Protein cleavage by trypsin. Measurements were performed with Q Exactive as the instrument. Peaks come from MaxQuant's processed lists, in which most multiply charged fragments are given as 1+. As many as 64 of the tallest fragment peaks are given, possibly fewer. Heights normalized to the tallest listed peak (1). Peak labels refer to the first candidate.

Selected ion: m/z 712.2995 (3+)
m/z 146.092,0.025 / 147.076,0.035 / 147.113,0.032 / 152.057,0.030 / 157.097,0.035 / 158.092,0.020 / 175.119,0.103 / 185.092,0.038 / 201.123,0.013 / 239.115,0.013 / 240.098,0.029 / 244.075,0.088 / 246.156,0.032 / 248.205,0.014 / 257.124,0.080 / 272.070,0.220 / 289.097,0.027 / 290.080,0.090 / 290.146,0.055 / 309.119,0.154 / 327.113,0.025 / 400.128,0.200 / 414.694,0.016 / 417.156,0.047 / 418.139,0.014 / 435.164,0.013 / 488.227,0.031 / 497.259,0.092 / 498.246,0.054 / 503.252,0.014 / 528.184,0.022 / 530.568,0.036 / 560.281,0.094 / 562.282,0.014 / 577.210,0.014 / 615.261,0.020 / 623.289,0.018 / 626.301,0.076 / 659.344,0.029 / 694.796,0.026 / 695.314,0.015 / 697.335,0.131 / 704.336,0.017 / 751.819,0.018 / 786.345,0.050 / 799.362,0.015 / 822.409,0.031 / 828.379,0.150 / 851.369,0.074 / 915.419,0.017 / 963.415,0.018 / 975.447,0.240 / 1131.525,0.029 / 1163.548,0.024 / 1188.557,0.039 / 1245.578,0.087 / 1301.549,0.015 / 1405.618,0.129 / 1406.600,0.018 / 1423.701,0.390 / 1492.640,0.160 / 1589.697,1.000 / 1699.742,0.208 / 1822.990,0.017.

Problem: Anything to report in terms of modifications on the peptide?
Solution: Yes, the peptide bears carbamidomethylation on C2, carbamidomethylation on C7 and deamidation on N18.

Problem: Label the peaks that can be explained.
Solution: y1 +R at 175.12; y2 +N[+0.9840] at 290.15; y4 +HA at 498.25; y5 +Q at 626.30; y6 +A at 697.34; y7 +M at 828.38; y7 2+ at 414.69; y8 +F at 975.45; y8 2+ at 488.23; y11 +GGV at 1188.56; y12 +G at 1245.58; y12 2+ at 623.29; y13 +C[+57.0215] at 1405.62; y14 +S at 1492.64; y15 +P at 1589.70; b2 +EC[+57.0215] at 290.08; b3 +Q at 418.14; y1-NH3 at 158.09; y13-NH3 2+ at 694.80; y15-H2O 2+ at 786.35; y16-H2O at 1699.74; b2-H2O at 272.07; b3-H2O at 400.13; b4-H2O at 528.18; GV internal at 157.10; PS internal at 185.09; QQ internal at 257.12; C[+57.0215]Q internal at 289.10; C[+57.0215]QQ internal at 417.16

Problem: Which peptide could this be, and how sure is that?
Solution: EC[+57.0215]QQPSC[+57.0215]GGGVFMAQHAN[+0.9840]R
Conf.: 0.95